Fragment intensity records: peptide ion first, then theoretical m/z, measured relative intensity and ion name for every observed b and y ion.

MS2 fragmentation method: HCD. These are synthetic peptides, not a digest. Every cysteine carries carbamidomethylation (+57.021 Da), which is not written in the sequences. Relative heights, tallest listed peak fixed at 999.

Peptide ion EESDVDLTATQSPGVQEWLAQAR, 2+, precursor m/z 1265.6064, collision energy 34
175.119: 257 y1; 246.156: 72 y2; 259.092: 86 b2; 374.215: 96 y3
445.252: 229 y4; 461.151: 54 b4; 558.336: 103 y5; 560.220: 59 b5
675.247: 62 b6; 744.415: 182 y6; 788.331: 58 b7; 873.458: 159 y7
1001.516: 235 y8; 1157.606: 104 y10; 1254.659: 999 y11; 1341.691: 637 y12
1469.750: 148 y13; 1570.797: 376 y14; 1641.834: 307 y15; 1742.882: 233 y16

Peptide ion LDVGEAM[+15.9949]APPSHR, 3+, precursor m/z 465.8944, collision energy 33
175.119: 238 y1; 229.118: 216 b2; 248.635: 25 y4(2+); 297.161: 168 y5(2+)
312.178: 42 y2; 328.187: 9 b3; 332.680: 14 y6(2+); 399.210: 50 y3
406.198: 28 y7(2+); 441.716: 67 y8(2+); 496.263: 314 y4; 506.237: 8 y9(2+)
514.251: 15 b5; 534.748: 45 y10(2+); 584.282: 21 y11(2+); 585.288: 74 b6
593.315: 999 y5; 641.796: 5 y12(2+); 664.353: 372 y6; 732.323: 11 b7
803.360: 5 b8; 811.388: 97 y7; 882.425: 70 y8; 1011.468: 10 y9
1068.489: 41 y10

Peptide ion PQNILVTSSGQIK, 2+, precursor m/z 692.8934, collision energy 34
147.113: 222 y1; 226.119: 785 b2; 260.197: 133 y2; 340.162: 906 b3
388.255: 52 y3; 445.277: 156 y4; 453.246: 461 b4; 532.309: 159 y5
566.330: 145 b5; 619.341: 322 y6; 665.398: 57 b6; 720.389: 682 y7
819.457: 784 y8; 932.541: 999 y9; 1045.625: 151 y10; 1125.590: 40 b11
1159.668: 550 y11; 1287.727: 84 y12

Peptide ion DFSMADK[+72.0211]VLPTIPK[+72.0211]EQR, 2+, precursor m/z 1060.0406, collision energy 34
175.119: 172 y1; 263.103: 41 b2; 303.178: 96 y2; 350.135: 104 b3
552.212: 52 b5; 667.239: 37 b6; 729.389: 400 y5; 867.355: 53 b7
943.521: 48 y7; 966.424: 50 b8; 1040.573: 999 y8; 1153.658: 408 y9
1252.726: 190 y10; 1452.842: 50 y11; 1487.745: 64 b13; 1567.869: 46 y12

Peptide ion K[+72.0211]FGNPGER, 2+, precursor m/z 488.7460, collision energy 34
175.119: 239 y1; 229.622: 12 y4(2+); 304.162: 12 y2; 348.192: 78 b2
361.183: 25 y3; 405.213: 74 b3; 458.236: 384 y4; 519.256: 25 b4
572.279: 85 y5; 629.300: 999 y6; 776.369: 490 y7

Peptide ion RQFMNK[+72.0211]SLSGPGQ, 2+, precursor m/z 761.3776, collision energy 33
147.076: 346 y1; 204.098: 255 y2; 285.167: 51 b2; 301.151: 999 y3
358.172: 532 y4; 432.235: 45 b3; 439.221: 38 b6(2+); 445.204: 249 y5
482.737: 17 b7(2+); 539.279: 9 b8(2+); 558.288: 50 y6; 563.276: 106 b4
582.795: 11 b9(2+); 611.306: 8 b10(2+); 645.320: 32 y7; 659.832: 8 b11(2+)
677.319: 125 b5; 688.343: 16 b12(2+); 877.435: 200 b6; 964.467: 260 b7
1077.551: 419 b8; 1164.583: 539 b9; 1221.604: 803 b10; 1375.679: 158 b12

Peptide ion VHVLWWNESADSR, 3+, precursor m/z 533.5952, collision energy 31
175.119: 143 y1; 189.093: 1 y3(2+); 224.611: 21 y4(2+); 237.135: 488 b2
262.151: 999 y2; 318.187: 18 b5(2+); 332.648: 2 y6(2+); 336.203: 497 b3
377.178: 251 y3; 389.670: 14 y7(2+); 411.227: 87 b6(2+); 448.215: 352 y4
449.287: 327 b4; 532.769: 56 b8(2+); 535.247: 611 y5; 635.366: 396 b5
664.290: 224 y6; 750.355: 9 y12(2+); 778.333: 256 y7; 821.446: 117 b6
935.489: 75 b7; 964.412: 9 y8; 1064.531: 11 b8

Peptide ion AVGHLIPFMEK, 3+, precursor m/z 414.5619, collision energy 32
138.581: 9 y2(2+); 147.113: 507 y1; 171.113: 492 b2; 183.100: 68 b4(2+)
228.134: 23 b3; 239.642: 62 b5(2+); 276.155: 230 y2; 296.184: 49 b6(2+)
326.162: 565 y5(2+); 344.711: 142 b7(2+); 365.193: 228 b4; 382.704: 50 y6(2+)
407.196: 325 y3; 478.277: 470 b5; 507.776: 145 y8(2+); 536.286: 372 y9(2+)
554.264: 448 y4; 585.821: 126 y10(2+); 591.361: 339 b6; 651.317: 999 y5
764.401: 263 y6; 877.485: 238 y7; 1071.566: 4 y9